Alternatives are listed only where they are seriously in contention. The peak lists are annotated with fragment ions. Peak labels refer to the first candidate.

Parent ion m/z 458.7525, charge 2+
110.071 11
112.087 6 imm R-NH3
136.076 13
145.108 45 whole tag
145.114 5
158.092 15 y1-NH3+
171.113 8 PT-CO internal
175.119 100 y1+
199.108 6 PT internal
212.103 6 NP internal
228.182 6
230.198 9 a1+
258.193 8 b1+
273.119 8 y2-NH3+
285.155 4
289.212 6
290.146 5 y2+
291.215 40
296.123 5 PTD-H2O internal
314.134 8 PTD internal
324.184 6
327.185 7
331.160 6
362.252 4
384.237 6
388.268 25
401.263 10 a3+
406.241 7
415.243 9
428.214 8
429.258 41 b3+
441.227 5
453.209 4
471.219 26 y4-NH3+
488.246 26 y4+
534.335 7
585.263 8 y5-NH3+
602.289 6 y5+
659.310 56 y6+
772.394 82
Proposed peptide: (itraq4)-LGNPTDR
Match confidence: 0.99
Modified residues: an iTRAQ 4-plex tag on the N-terminus
Formula: C35[13C]3H65N12[15N]O13
Theoretical neutral mass: 915.4896 Da
Precursor error: +0.9 ppm
Explained intensity: 61%
Backbone bonds with an ion: 5 of 6
Taxon: Mus musculus
Stretches of unproven order: P4-T5

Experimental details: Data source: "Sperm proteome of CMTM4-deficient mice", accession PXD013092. Sample: Mus musculus. The digest was prepared with trypsin. Tandem mass spectra were obtained on Q Exactive.